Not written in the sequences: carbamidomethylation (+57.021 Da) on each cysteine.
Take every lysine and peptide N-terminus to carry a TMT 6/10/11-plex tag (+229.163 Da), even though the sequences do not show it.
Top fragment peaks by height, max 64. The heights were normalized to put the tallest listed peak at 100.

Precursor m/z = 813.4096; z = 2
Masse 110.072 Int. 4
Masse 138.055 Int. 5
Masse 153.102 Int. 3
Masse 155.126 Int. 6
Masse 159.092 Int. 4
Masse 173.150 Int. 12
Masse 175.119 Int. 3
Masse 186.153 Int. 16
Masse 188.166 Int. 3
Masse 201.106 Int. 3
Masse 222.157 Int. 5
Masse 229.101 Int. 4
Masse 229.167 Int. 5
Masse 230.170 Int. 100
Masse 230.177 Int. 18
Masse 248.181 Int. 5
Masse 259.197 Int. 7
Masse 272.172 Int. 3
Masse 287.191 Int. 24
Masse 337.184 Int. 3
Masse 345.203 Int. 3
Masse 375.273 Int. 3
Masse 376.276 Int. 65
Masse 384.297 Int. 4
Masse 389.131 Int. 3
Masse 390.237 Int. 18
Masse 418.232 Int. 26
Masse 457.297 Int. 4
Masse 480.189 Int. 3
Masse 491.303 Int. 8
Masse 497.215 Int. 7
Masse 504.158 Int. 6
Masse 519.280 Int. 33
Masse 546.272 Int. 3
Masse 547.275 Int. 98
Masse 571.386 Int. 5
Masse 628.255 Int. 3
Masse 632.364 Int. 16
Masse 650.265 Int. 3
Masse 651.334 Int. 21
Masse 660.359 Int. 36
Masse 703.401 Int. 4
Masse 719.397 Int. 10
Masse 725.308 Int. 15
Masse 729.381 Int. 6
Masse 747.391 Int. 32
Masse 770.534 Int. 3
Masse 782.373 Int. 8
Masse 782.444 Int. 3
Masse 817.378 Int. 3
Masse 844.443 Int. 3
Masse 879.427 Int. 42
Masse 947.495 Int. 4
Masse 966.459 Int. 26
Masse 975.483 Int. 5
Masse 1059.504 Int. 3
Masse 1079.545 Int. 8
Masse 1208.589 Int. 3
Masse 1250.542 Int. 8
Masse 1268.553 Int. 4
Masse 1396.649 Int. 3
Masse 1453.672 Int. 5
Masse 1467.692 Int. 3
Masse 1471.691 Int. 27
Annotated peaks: 230.170 cleaved tag; 547.275 b3; 376.276 y1; 879.427 y5; 660.359 b4; 519.280 a3; 747.391 b5; 418.232 b2; 966.459 y6; 287.191 b1; 651.334 y3; 390.237 a2; 632.364 a4; 719.397 a5; 1250.542 b9; 491.303 y2; 1079.545 y7; 782.373 y4; 259.197 a1; 729.381 b5-18; 504.158 int PMCD; 975.483 b7; 229.101 int PM; 947.495 a7; 389.131 int PMC; 844.443 b6; 1208.589 y8; 201.106 int PM-28
Candidates, best first:
1. GMEISPMCDK (confidence 99%)
Modifications: only the fixed ones
Molecular formula: C62[13C]8H118N14[15N]2O21S3
Calculated monoisotopic mass: 1624.8029 Da
Error: +1.1 ppm
Share of listed intensity explained: 75%
Observed mass: 1624.805 Da
Residues the ladder does not order: none

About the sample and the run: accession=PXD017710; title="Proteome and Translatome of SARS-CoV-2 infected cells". The sample was sourced from Homo sapiens. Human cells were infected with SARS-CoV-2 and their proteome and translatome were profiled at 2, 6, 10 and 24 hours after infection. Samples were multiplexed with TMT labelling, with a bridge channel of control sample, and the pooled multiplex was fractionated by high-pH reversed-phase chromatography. Sample conditions: run type: fraction series; material: cells; fraction: 4. Digestion of the proteins employed trypsin. These are HCD spectra acquired on Q Exactive HF.